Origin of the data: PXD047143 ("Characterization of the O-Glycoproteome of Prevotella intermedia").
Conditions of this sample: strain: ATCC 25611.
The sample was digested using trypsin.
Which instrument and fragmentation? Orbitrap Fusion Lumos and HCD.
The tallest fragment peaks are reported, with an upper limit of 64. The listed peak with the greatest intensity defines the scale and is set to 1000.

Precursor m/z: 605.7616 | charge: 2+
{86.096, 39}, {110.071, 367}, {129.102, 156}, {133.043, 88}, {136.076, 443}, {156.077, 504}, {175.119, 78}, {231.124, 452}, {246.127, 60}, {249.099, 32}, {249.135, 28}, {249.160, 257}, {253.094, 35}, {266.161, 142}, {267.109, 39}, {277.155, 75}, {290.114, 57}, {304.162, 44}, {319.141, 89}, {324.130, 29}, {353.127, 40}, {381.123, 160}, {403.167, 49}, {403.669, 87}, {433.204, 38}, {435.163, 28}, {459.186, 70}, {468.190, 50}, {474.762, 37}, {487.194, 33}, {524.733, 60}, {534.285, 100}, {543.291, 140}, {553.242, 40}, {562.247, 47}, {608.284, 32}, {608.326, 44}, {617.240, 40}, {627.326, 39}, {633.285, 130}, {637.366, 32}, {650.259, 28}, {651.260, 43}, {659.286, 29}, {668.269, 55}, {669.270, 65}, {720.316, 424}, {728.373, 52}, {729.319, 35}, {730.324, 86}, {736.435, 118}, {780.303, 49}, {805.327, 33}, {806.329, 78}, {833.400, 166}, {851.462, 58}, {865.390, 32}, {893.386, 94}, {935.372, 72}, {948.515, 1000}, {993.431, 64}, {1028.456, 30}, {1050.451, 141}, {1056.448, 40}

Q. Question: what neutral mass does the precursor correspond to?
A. 1209.509 Da; that is (m/z − 1.00728) times 2.

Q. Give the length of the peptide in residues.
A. The peptide is 9 residues long.

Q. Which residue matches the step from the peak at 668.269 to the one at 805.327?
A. Here the gap is 137.058, a match for histidine (H) with its residue mass of 137.059.

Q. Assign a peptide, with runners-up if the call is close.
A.
  YLEHDAYYH, very high, 99%

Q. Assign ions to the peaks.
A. 156.077: y_1 | 136.076: imm. Y | 110.071: imm. H | 249.160: a_2 | 319.141: y_2 | 277.155: b_2 | 668.269: y_5 | 403.167: y_6++ | 553.242: y_4 | 86.096: imm. L/I | 729.319: b_6 | 805.327: y_6 | 487.194: int. HDAY | 324.130: int. HDA | 650.259: y_5-H2O

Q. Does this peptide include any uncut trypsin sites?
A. Zero missed sites.

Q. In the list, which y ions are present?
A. y1, y2, y4, y5 and y6.

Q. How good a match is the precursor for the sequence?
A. The calculated m/z comes out at 605.7618, for an error of -0.4 ppm.